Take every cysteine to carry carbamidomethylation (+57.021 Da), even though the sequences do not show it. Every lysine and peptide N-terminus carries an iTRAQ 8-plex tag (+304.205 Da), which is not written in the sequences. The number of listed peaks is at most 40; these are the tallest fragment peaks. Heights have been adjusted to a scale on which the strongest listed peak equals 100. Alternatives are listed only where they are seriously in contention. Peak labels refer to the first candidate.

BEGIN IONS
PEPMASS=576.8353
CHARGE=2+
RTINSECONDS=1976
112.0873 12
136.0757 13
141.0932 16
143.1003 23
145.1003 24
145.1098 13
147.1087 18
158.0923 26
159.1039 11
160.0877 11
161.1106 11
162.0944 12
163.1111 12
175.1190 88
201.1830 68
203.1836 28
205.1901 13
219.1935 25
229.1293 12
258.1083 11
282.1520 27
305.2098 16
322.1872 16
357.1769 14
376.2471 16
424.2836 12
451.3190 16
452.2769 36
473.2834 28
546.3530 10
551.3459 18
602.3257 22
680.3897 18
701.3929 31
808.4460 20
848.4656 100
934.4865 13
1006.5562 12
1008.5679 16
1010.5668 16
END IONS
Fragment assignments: {"y1": 175.1190, "y4": 473.2834, "y5": 602.3257, "y6": 701.3929, "b1": 452.2769, "b2": 551.3459, "b3": 680.3897, "b4": 808.4460, "y1-NH3": 158.0923, "y2-NH3": 229.1293, "a1": 424.2836, "internal-VEQ": 357.1769, "immonium R-NH3": 112.0873, "intact tag": 305.2098}
Assignment: FVEQVAR
Est. probability: 98%
PTMs: only the fixed ones; Matched intensity: 39%; Cleavages seen: 5 of 6; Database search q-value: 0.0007; From protein: Collagen alpha-2(VI) chain (COL6A2, P12110); Organism: Homo sapiens; Residues the ladder does not order: V5-A6

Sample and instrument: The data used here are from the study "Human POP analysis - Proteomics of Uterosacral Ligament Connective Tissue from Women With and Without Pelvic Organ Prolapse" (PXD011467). The sample under study is from Homo sapiens. Conditions of this sample: material: uterosacral ligament connective tissue. The digest was prepared with trypsin. The mass spectrometer was Q Exactive.